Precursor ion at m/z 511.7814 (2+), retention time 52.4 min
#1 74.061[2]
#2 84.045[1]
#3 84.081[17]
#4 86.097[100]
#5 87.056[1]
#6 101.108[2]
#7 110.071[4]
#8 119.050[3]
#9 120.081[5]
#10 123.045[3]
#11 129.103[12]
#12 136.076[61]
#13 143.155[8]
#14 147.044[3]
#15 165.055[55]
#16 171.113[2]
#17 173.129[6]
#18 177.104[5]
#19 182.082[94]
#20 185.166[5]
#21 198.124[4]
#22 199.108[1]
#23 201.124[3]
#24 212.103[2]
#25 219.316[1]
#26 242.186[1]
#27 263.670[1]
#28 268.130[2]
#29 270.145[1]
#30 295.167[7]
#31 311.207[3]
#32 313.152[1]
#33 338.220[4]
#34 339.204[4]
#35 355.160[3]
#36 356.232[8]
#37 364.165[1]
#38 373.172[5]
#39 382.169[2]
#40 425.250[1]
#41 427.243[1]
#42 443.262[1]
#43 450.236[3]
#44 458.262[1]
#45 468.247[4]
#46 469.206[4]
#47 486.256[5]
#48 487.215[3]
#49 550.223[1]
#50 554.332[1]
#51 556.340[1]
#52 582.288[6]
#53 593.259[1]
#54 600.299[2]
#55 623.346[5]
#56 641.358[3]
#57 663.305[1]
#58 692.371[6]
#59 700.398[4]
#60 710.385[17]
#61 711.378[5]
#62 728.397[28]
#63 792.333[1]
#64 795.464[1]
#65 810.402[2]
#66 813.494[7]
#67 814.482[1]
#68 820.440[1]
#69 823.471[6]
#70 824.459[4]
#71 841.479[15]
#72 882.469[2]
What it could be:
- KINPTSSLY | 0.99
PTMs: none
Elemental formula: C46H75N11O15
Error: +3.7 ppm
Intensity explained: 70%
Protein match: Centriole and centriolar satellite protein OFD1 (OFD1, O75665)
Order taken from the database: K1-I2, P4-T5
Fragment matches: y1 (182.082) | y2 (295.167) | b2 (242.186) | b3 (356.232) | b5 (554.332) | b6 (641.358) | b7 (728.397) | b8 (841.479) | b3-H2O (338.220) | b3-NH3 (339.204) | b6-H2O (623.346) | b7-H2O (710.385) | b7-NH3 (711.378) | b8-H2O (823.471) | b8-NH3 (824.459) | a1 (101.108) | a7 (700.398) | internal PT-CO (171.113) | internal SL-CO (173.129) | internal PT (199.108) | internal SL (201.124) | internal NP (212.103) | internal NPT (313.152) | internal PTSS (373.172) | internal PTSSL (486.256) | immonium T (74.061) | immonium K-NH3 (84.081) | immonium L/I (86.097) | immonium N (87.056) | immonium Y (136.076)

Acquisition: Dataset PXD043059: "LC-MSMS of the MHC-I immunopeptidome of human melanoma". The sample originates from Homo sapiens. Conditions of this sample: extract: MHC class I immunoprecipitated peptides. The peptides were analyzed without enzymatic digestion. Instrument used: orbitrap.